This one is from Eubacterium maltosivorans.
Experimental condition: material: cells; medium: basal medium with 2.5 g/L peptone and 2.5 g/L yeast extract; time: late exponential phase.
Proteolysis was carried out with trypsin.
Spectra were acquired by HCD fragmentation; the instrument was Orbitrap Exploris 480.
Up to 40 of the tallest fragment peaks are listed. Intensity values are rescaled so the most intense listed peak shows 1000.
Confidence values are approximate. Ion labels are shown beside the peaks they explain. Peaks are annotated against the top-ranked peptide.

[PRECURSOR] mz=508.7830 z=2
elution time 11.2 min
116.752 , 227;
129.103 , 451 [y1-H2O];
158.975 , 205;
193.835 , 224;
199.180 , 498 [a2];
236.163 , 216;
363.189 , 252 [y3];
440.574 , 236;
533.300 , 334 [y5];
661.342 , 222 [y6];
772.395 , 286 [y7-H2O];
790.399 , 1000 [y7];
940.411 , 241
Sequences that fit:
#1 LLEQGISEK (confidence 99%)
Share of listed intensity explained: 69%
Bond coverage: 4 of 8
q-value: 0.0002
Protein: MoxR family ATPase (CPZ25_010620, A0A4P9C8E0)
Taxon: Eubacterium maltosivorans
Order not fixed by the main ion series: G5-I6, S7-K9